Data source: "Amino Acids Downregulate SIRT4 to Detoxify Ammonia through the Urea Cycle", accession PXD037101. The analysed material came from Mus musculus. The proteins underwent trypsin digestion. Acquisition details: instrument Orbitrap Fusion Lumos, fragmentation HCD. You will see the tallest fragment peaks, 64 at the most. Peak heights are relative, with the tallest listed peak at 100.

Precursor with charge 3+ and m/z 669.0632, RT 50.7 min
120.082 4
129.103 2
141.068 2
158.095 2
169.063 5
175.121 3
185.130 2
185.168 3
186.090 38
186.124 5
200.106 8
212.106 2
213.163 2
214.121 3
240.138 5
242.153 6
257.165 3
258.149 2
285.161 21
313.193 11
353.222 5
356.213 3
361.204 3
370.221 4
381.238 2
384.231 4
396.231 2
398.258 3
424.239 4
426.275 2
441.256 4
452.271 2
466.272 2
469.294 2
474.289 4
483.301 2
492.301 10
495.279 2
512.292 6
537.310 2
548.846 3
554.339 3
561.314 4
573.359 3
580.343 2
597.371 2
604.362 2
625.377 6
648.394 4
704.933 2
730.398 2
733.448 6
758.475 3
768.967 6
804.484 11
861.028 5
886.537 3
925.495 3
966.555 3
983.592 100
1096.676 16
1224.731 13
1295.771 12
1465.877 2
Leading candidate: ANVIAAGLAQIPQK(cam)VLWR
How sure: 90%
PTMs: carbamidomethylation on K14
Molecular formula: C92H153N27O23
Monoisotopic mass: 2004.1633 Da
Mass error: +2.2 ppm
Cleavages seen: 16 of 17
Source protein: UDP-glucuronosyltransferase (Ugt2b34, Q8K154)
Location: 324-341
Species: Mus musculus
Precursor neutral mass: 2004.168 Da
Stretches of unproven order: A1-N2
Peak labels: y1 (175.121) | y2 (361.204) | y3 (474.289) | y4 (573.359) | y5 (758.475) | y6 (886.537) | y7 (983.592) | y7++ (492.301) | y8 (1096.676) | y8++ (548.846) | y9 (1224.731) | y10 (1295.771) | y10++ (648.394) | y11++ (704.933) | y12 (1465.877) | y12++ (733.448) | y13++ (768.967) | y14++ (804.484) | y15++ (861.028) | b2 (186.090) | b3 (285.161) | y7-NH3 (966.555) | y9-NH3++ (604.362) | b2-NH3 (169.063) | a2 (158.095) | a3 (257.165) | IA internal (185.130) | VI-CO internal (185.168) | NV-CO internal (186.124) | AQ internal (200.106) | VI internal (213.163) | NV internal (214.121) | QI internal (242.153) | LAQ internal (313.193) | LAQI internal (426.275)